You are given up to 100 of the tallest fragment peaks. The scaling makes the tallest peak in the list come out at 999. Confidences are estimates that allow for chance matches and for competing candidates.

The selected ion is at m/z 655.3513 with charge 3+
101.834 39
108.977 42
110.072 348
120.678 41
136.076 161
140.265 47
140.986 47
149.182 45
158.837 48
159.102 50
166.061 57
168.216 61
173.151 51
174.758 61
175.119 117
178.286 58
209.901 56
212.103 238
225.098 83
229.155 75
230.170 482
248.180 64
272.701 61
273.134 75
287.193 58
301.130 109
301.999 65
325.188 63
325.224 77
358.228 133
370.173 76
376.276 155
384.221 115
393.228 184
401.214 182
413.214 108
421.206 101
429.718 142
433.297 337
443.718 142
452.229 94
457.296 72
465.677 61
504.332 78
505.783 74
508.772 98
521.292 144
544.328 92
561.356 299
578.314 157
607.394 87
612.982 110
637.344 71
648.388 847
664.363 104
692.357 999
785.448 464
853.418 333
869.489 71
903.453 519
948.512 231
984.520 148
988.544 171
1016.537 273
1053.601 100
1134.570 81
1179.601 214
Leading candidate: [+229.1629]-QYGNPNLYHSQGK[+229.1629]
Est. probability: 99%
Close rivals: -
Chemical formula: C82[13C]8H136N22[15N]2O25
Theoretical neutral mass: 1963.0318 Da
Intensity explained: 67%
Order taken from the database: P5-N6
Peak assignments:
mz,ion
110.072,imm. H
136.076,imm. Y
212.103,internal NP
225.098,internal HS
230.170,intact tag
273.134,internal YH-CO
301.130,internal YH
325.188,internal PNL
358.228,b1
376.276,y1
384.221,y5-H2O++
393.228,y5++
433.297,y2
521.292,b2
544.328,y3-NH3
561.356,y3
578.314,b3
648.388,y4
664.363,a4
692.357,b4
785.448,y5
903.453,b6
948.512,y6
988.544,a7
1016.537,b7
1179.601,b8

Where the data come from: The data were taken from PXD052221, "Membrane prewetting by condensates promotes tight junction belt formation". The sample material stems from Canis lupus familiaris. The sample: strain: MDCK-II. Enzyme: trypsin. Instrument of acquisition: Orbitrap Fusion Lumos.